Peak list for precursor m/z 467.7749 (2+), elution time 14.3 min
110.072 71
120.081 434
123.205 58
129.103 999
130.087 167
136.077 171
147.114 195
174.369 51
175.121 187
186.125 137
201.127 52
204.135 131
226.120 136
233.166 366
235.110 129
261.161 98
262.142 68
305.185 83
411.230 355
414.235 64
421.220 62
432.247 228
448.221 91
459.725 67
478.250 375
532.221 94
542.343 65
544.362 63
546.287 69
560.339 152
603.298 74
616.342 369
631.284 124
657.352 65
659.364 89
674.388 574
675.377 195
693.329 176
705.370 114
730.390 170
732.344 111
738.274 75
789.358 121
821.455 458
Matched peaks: y1-H2O at 129.103, y6 at 674.388, y7 at 821.455, immonium F at 120.081, a2 at 233.166, y7++ at 411.230, y4 at 432.247, y1 at 147.114, y1-NH3 at 130.087, y5 at 560.339, int. KG at 186.125, b2 at 261.161, y2 at 262.142, y6-NH3 at 657.352, y4-H2O at 414.235
Proposed peptide: LFNKGLDK
Probability: 99%
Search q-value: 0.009
Neutral mass: 933.535 Da
Residues whose order the peaks leave open: G5-L6

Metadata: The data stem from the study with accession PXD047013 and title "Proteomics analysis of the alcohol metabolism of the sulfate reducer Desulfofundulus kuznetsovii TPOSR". The sample is from Desulfofundulus sp. TPOSR. The sample: strain: TPOSR (DSM 110707); genome: GCF_011393055.1; material: cells; treatment: lactate (20 mM) as electron donor; time: mid-exponential phase. The enzyme used for digestion was trypsin. Instrument: Orbitrap Exploris 480, HCD.